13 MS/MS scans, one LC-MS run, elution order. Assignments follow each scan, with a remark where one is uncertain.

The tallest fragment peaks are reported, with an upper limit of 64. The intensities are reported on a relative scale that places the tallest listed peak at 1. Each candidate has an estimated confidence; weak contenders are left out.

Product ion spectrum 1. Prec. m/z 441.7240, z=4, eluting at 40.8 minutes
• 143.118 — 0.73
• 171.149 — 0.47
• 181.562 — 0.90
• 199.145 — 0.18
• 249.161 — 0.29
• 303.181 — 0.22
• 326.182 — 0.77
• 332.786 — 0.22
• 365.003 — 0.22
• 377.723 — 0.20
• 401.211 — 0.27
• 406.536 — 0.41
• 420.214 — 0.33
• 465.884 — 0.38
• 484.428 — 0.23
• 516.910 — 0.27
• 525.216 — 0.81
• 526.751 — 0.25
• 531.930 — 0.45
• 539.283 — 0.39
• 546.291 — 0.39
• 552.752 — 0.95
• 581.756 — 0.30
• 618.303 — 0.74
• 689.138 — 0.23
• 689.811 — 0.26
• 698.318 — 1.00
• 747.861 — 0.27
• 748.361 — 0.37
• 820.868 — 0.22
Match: AVVVC(cam)PKDEDYK(cam)QR
Confidence in the match: tentative, 50%
Close rivals: AVVVC(cam)PK(cam)DEDYKQR [doubtful, 10%]; AVVVC(cam)PKDE(cam)DYKQR [doubtful, 5%]
Ions assigned (top candidate): 303.18: y2 +QR; 326.18: y4²⁺ +YK(cam); 618.30: y9²⁺; 698.32: y10²⁺ +C(cam); 465.88: y10³⁺; 747.86: y11²⁺ +V; 531.93: y12³⁺ +V; 377.72: b7²⁺; 748.36: y5-H2O; 689.81: y10-NH3²⁺; 143.12: a2; 171.15: internal VV-CO; 199.15: internal VV

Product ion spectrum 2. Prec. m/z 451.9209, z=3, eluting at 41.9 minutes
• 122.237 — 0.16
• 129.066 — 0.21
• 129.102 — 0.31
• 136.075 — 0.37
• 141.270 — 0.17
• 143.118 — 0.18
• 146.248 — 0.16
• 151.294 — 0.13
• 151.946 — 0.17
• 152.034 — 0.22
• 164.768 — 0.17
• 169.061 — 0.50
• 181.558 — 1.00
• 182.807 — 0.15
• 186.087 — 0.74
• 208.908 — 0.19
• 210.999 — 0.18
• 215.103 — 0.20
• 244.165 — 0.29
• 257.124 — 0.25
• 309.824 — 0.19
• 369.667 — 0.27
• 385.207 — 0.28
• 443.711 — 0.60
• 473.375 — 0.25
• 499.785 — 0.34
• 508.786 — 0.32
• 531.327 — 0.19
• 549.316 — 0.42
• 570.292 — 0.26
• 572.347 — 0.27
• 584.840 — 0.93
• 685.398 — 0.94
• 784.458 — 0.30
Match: GQAVDVVGQAGKPK
Confidence in the match: fairly confident, 90%
Ions assigned: 244.17: y2 +PK; 685.40: y7; 784.46: y8 +V; 499.79: y10²⁺ +DV; 549.32: y11²⁺ +V; 584.84: y12²⁺ +A; 186.09: b2 +GQ; 257.12: b3 +A; 570.29: b6 +VDV; 129.10: y1-H2O; 169.06: b2-NH3; 129.07: internal AG; 215.10: internal VD; 385.21: internal AVDV

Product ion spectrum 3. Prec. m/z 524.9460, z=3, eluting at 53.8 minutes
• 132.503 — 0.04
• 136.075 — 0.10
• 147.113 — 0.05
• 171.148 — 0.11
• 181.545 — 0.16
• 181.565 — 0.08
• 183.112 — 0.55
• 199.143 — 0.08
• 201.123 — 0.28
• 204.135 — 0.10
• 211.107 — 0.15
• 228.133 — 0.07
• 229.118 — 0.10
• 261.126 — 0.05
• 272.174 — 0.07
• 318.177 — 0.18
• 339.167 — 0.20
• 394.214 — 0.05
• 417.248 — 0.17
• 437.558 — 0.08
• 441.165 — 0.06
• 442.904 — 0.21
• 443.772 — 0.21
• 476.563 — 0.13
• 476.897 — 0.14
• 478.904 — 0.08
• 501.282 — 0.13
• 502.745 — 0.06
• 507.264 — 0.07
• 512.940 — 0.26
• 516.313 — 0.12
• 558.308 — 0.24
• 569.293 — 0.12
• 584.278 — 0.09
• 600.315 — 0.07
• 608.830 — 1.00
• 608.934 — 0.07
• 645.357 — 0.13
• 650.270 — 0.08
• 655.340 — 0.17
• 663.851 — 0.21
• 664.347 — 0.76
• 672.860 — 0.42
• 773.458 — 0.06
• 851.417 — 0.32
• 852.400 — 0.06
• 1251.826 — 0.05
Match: no reliable match

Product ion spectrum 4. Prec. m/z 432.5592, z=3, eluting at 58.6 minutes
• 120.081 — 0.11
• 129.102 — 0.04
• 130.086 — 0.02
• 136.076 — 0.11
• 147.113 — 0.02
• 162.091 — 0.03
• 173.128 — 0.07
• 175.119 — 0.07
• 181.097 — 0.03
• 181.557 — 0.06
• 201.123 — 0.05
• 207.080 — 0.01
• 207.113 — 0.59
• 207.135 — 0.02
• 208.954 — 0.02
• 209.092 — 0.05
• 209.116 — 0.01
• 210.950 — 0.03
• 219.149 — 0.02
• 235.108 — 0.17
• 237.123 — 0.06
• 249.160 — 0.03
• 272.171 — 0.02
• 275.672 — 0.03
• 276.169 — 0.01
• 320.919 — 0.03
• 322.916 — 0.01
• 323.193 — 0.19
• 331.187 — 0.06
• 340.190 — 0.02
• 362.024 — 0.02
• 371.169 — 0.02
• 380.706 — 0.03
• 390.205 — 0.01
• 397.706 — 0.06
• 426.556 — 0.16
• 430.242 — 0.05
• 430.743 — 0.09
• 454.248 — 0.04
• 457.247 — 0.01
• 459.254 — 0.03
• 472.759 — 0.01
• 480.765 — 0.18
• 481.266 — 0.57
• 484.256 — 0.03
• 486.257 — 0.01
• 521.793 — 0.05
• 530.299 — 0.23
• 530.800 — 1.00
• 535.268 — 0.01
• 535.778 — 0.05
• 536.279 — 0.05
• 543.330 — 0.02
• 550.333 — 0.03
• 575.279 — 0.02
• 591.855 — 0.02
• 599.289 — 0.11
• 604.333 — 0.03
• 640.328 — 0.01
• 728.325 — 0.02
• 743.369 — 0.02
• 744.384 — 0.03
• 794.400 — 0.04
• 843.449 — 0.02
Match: QPYLDEFQKK
Confidence in the match: fairly confident, 95%
Ions assigned: 147.11: y1 +K; 550.33: y4 +FQK; 275.67: y4²⁺; 340.19: y5²⁺ +E; 794.40: y6 +D; 397.71: y6²⁺; 454.25: y7²⁺ +L; 535.78: y8²⁺ +Y; 575.28: b9²⁺; 129.10: y1-H2O; 130.09: y1-NH3; 331.19: y5-H2O²⁺; 209.09: b2-NH3; 371.17: b3-H2O; 484.26: b4-H2O; 599.29: b5-H2O; 728.33: b6-H2O; 426.56: prec-H2O³⁺; 120.08: immonium F; 136.08: immonium Y; 536.28: y8²⁺+i

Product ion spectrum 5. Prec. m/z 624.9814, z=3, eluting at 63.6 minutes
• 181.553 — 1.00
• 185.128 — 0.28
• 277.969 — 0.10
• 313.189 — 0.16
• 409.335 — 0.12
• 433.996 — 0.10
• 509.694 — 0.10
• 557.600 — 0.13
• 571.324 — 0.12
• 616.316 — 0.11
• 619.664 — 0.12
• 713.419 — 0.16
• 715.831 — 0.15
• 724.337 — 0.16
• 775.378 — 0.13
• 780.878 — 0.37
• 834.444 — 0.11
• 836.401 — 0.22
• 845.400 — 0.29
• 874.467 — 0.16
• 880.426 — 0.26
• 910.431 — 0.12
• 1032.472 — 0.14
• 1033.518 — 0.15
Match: IAQLEEQLDNETK(cam)ER
Confidence in the match: doubtful, 10%
Close rivals: IAQLEEQLDNE(cam)TKER [doubtful, 5%]; IAQLEEQLDNETKE(cam)R [doubtful, 5%]; IAQLEE(cam)QLDNETKER [doubtful, 5%]
Ions assigned (top candidate): 724.34: y11²⁺; 780.88: y12²⁺ +L; 880.43: y14²⁺ +AQ; 185.13: b2 +IA; 313.19: b3 +Q; 836.40: y13-NH3²⁺

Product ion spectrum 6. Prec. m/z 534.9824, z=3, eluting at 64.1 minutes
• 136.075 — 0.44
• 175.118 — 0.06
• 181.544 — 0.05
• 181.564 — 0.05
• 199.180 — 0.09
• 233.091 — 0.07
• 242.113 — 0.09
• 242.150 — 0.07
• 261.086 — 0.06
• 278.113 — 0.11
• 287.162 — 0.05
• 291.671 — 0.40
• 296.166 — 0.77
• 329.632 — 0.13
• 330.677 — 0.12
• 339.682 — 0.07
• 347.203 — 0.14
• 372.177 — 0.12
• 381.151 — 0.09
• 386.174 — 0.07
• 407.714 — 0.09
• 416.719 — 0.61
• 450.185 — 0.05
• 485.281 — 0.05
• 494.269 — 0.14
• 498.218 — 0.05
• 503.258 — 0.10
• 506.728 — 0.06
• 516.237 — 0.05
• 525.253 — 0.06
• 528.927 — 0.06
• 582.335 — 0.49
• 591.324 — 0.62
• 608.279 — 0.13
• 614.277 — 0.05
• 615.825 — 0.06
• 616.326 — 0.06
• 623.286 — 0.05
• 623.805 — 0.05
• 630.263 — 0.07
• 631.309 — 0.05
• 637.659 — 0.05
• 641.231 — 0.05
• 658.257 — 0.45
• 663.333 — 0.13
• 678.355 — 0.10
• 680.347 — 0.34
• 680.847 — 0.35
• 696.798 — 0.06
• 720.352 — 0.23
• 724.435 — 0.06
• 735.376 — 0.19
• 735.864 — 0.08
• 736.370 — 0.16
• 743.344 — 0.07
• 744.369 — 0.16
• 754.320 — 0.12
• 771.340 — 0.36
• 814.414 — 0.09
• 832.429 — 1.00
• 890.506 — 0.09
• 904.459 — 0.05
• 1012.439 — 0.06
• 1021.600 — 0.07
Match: KTPIVGQPSIPGGPVR
Confidence in the match: tentative, 50%
Ions assigned: 175.12: y1 +R; 485.28: y5; 582.34: y6 +P; 291.67: y6²⁺; 724.44: b7; 1021.60: b10 +PSI; 890.51: b9-H2O

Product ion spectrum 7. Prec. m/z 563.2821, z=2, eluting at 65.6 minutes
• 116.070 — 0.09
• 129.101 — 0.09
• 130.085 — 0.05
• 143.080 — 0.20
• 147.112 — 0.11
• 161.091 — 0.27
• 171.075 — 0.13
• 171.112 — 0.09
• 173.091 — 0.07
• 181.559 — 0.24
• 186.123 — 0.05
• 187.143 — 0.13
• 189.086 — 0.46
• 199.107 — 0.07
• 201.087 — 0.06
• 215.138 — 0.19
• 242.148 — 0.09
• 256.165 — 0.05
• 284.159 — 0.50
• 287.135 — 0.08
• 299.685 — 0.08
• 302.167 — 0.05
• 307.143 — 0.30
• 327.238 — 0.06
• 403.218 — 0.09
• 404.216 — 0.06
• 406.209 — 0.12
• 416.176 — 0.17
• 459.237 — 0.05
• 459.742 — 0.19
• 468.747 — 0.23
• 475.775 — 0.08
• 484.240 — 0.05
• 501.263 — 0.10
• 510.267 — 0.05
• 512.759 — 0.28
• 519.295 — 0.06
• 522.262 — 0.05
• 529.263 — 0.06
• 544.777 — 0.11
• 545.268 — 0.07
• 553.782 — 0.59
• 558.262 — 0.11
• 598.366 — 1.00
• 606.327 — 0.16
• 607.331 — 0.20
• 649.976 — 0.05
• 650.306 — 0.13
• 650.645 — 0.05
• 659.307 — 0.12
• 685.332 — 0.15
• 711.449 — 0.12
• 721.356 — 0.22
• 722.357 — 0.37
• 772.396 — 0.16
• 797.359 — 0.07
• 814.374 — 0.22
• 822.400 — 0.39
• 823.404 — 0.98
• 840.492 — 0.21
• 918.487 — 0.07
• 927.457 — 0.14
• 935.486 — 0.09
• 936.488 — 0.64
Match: TPIEYFNNK
Confidence in the match: fairly confident, 90%
Ions assigned: 147.11: y1 +K; 522.26: y4 +FNN; 685.33: y5 +Y; 814.37: y6 +E; 927.46: y7 +I; 512.76: y8²⁺ +P; 199.11: b2 +TP; 129.10: y1-H2O; 130.09: y1-NH3; 171.11: a2

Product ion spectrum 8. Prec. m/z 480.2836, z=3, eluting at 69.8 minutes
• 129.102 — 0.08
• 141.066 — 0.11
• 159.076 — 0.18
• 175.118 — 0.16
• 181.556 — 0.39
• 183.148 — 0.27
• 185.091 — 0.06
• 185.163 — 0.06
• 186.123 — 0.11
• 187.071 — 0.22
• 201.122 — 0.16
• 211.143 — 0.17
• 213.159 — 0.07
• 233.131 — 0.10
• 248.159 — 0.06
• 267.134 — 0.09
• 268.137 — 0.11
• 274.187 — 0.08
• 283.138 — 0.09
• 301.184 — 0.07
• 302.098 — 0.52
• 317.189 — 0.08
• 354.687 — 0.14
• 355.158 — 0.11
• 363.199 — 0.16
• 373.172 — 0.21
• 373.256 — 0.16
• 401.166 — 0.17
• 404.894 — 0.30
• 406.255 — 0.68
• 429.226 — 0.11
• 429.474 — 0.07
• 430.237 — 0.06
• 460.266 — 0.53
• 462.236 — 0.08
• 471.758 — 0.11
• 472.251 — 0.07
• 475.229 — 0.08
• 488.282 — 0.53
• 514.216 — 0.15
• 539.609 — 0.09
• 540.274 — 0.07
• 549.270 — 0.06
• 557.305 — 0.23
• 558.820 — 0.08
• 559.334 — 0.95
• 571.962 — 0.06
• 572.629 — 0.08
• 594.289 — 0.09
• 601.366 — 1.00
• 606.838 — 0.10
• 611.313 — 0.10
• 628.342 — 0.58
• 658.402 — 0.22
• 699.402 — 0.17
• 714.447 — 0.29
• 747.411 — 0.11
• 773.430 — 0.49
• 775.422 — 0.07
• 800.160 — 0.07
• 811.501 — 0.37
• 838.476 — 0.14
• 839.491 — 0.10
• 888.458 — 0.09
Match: NK(cam)TGVAPIIDVVR
Confidence in the match: tentative, 60%
Close rivals: (cam)-NKTGVAPIIDVVR [doubtful, 10%]
Ions assigned (top candidate): 175.12: y1 +R; 274.19: y2 +V; 373.26: y3 +V; 488.28: y4 +D; 601.37: y5 +I; 301.18: y5²⁺; 714.45: y6 +I; 811.50: y7 +P; 406.26: y7²⁺; 557.31: b5; 628.34: b6 +A; 363.20: b7²⁺ +P; 838.48: b8 +I; 283.14: b2-NH3; 540.27: b5-NH3; 611.31: b6-NH3; 354.69: b7-NH3²⁺

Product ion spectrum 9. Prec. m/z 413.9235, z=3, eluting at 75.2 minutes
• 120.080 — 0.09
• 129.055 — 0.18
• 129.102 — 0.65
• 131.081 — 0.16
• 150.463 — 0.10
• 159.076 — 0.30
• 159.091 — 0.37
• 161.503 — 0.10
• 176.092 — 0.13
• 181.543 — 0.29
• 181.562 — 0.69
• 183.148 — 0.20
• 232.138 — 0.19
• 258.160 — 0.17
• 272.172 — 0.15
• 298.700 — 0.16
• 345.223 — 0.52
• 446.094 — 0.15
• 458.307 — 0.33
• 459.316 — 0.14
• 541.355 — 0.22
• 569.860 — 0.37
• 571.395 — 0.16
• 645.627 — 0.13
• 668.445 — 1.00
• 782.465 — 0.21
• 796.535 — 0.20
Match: TGWVKPIIIGR
Confidence in the match: confident, 99%
Ions assigned: 232.14: y2 +GR; 345.22: y3 +I; 458.31: y4 +I; 571.40: y5 +I; 668.45: y6 +P; 796.54: y7 +K; 541.36: y9²⁺ +WV; 569.86: y10²⁺ +G; 159.08: b2 +TG; 782.47: b7; 131.08: a2; 159.09: immonium W

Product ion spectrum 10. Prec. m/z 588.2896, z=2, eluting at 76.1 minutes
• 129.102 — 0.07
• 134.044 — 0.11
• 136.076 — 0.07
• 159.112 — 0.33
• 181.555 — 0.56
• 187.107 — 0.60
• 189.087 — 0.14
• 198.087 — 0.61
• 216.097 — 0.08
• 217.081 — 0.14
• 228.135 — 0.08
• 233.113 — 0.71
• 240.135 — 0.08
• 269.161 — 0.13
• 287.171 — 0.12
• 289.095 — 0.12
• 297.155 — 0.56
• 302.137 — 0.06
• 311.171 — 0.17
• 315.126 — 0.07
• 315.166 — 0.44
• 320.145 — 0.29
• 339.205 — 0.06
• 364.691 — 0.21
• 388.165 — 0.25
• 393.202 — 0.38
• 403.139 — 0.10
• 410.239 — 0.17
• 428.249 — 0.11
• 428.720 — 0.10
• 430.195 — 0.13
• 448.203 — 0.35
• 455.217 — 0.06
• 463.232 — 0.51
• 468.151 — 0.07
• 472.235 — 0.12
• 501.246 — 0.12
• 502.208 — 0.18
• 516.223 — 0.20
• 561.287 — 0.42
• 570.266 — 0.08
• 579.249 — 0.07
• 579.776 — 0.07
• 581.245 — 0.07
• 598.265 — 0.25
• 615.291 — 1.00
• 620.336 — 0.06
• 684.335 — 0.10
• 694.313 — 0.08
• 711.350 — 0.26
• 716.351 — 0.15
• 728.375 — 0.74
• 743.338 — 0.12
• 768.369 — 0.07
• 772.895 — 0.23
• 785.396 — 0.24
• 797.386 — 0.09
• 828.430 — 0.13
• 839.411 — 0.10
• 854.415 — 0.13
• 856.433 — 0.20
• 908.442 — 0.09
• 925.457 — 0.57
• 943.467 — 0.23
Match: LNC(cam)QVIGASVD
Confidence in the match: confident, 99%
Ions assigned: 134.04: y1 +D; 233.11: y2 +V; 320.15: y3 +S; 448.20: y5 +GA; 561.29: y6 +I; 228.14: b2 +LN; 388.17: b3 +C(cam); 516.22: b4 +Q; 615.29: b5 +V; 728.38: b6 +I; 785.40: b7 +G; 856.43: b8 +A; 943.47: b9 +S; 302.14: y3-H2O; 430.20: y5-H2O; 598.27: b5-NH3; 711.35: b6-NH3; 768.37: b7-NH3; 839.41: b8-NH3; 925.46: b9-H2O; 579.78: prec-NH3²⁺; 159.11: internal SV-CO; 187.11: internal SV; 198.09: internal GAS-H2O; 216.10: internal GAS; 289.10: internal C(cam)Q; 315.17: internal GASV; 403.14: internal NC(cam)Q; 501.25: internal C(cam)QVI; 502.21: internal NC(cam)QV

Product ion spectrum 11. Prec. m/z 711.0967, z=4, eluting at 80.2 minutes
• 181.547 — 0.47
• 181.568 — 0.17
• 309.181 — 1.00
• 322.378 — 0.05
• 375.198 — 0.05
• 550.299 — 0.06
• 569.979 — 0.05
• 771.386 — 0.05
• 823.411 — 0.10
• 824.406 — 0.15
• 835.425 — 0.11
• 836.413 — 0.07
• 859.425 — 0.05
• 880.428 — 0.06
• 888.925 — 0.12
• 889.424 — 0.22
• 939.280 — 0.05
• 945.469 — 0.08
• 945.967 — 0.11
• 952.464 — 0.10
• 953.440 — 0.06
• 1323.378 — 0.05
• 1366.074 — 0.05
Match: ASVC(cam)PHEGVPRP(ox)SGSLELEC(cam)LQQFK
Confidence in the match: doubtful, 10%
Close rivals: ASVC(cam)P(ox)HEGVPRPSGSLELEC(cam)LQQFK [doubtful, 10%]; ASVC(cam)PHEGVP(ox)RPSGSLELEC(cam)LQQFK [doubtful, 10%]; ASVC(cam)PH(ox)EGVPRPSGSLELEC(cam)LQQFK [doubtful, 10%]
Ions assigned (top candidate): 550.30: y4; 823.41: y6 +C(cam)L; 952.46: y7 +E; 824.41: b16²⁺; 888.93: b17²⁺ +E; 945.47: b18²⁺ +L; 880.43: b17-NH3²⁺; 889.42: b17²⁺+i; 945.97: b18²⁺+i

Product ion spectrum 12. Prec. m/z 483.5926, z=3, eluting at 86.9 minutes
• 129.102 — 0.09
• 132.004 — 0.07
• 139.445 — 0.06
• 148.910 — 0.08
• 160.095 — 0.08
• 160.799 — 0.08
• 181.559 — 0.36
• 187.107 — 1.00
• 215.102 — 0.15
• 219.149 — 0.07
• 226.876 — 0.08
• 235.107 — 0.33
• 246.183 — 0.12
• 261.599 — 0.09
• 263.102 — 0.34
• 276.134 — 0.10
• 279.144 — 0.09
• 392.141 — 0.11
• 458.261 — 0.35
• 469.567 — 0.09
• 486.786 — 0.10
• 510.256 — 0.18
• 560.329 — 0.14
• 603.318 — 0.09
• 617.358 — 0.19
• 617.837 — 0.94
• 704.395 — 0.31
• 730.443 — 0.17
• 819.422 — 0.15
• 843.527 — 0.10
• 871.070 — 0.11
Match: DVDFELIK(cam)VEGK
Confidence in the match: tentative, 45%
Close rivals: DVDFELIKVE(cam)GK [doubtful, 20%]; DVDFELIKVEGK(cam) [doubtful, 10%]
Ions assigned (top candidate): 617.36: y5; 730.44: y6 +I; 843.53: y7 +L; 486.79: y8²⁺ +E; 560.33: y9²⁺ +F; 617.84: y10²⁺ +D; 215.10: b2 +DV; 129.10: y1-H2O; 187.11: a2; 235.11: internal DF-CO; 263.10: internal DF; 392.14: internal DFE

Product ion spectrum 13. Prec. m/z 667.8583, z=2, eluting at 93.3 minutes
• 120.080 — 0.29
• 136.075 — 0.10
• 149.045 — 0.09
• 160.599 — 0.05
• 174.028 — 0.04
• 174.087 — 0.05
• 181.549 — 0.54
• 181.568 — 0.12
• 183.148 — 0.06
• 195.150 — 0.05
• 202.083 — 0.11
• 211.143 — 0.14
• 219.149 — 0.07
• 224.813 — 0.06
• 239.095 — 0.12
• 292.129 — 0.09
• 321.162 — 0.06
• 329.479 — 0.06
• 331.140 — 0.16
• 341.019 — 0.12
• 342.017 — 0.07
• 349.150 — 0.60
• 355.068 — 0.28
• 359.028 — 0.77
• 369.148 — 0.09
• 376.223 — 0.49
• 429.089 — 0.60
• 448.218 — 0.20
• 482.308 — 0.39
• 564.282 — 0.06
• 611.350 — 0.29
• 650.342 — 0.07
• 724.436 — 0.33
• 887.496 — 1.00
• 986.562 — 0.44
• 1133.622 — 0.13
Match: NSFVYLEPLPR
Confidence in the match: confident, 99%
Ions assigned: 482.31: y4; 611.35: y5 +E; 724.44: y6 +L; 887.50: y7 +Y; 986.56: y8 +V; 202.08: b2 +NS; 349.15: b3 +F; 448.22: b4 +V; 331.14: b3-H2O; 174.09: a2; 183.15: internal PL-CO; 211.14: internal PL; 376.22: internal VYL; 120.08: immonium F; 136.08: immonium Y

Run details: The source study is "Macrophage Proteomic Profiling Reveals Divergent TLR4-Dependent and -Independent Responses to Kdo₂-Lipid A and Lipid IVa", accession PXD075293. The sample analysed here came from Mus musculus. Immortalized mouse bone-marrow-derived macrophages were stimulated with hexa-acylated Kdo2-lipid A or tetra-acylated lipid IVa extracellularly, by transfection, or by Pam3CSK4 priming followed by transfection (non-canonical inflammasome stimulation), and profiled by label-free proteomics. These runs are a pilot comparing acyloxyacyl hydrolase (AOAH) knockout and wild-type macrophages under double stimulation with Kdo2-lipid A. Conditions of this sample: strain: immortalized bone-marrow-derived macrophages (iBMDM); material: cells; genotype: AOAH knockout; treatment: Pam3CSK4 priming then transfected Kdo2-lipid A (double stimulation); time: 6 h priming then 24 h transfection. Protein digestion was performed with trypsin. Acquired on LTQ Orbitrap Elite with HCD.